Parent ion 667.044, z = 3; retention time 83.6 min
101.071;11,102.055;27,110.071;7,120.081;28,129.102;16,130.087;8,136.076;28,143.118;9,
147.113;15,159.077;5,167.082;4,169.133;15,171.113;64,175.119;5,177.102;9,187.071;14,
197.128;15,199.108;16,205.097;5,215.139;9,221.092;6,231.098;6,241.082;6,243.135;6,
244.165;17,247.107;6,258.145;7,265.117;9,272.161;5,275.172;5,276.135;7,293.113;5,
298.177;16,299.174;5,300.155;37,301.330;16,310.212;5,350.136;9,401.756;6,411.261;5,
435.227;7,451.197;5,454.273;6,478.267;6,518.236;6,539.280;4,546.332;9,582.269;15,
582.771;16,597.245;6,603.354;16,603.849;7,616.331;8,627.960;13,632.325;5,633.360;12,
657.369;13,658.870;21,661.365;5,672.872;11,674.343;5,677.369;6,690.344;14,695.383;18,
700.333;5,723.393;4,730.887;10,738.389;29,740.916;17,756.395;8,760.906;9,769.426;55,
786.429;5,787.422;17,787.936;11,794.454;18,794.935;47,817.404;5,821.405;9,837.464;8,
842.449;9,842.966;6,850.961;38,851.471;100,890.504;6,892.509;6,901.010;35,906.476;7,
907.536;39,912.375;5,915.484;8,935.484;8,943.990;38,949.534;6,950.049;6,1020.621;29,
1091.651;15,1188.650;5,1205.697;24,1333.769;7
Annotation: 147.113 = y1 | 401.756 = y6++ | 616.331 = y10++ | 672.872 = y11++ | 738.389 = y12++ | 794.935 = y13++ | 851.471 = y14++ | 901.010 = y15++ | 949.534 = y16++ | 633.360 = y16+++ | 199.108 = b2 | 298.177 = b3 | 411.261 = b4 | 677.369 = b12++ | 129.102 = y1-H2O | 130.087 = y1-NH3 | 786.429 = y13-NH3++ | 842.966 = y14-NH3++ | 171.113 = a2 | 661.365 = prec-NH3+++ | 299.174 = internal LGQ | 310.212 = internal PVL | 101.071 = imm(Q) | 102.055 = imm(E) | 120.081 = imm(F)
Possible sequences:
1) TPVLLMLGQEDRRVPFK, probability 99%
PTMs: none
Explained intensity: 35%
Bond coverage: 10 of 16
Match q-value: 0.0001
Species: Mus musculus
Probably mixed in: LGEYGFQNAILVRYTQK (3+, m/z 667.36): 275.172 = y2 | 300.155 = b3 | 539.280 = y4 | 695.383 = y5 | 794.454 = y6 | 907.536 = y7 | 1020.621 = y8 | 1091.651 = y9 | 1205.697 = y10

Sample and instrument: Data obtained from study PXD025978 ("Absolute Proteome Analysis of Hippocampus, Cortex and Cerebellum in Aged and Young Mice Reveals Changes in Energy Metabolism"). Organism of origin: Mus musculus. The sample: strain: C57BL/10J; extract: SDS lysate, MED FASP LysC and trypsin digest. Enzymatic digestion was performed using trypsin. Note that the data were acquired on Q Exactive HF with HCD fragmentation.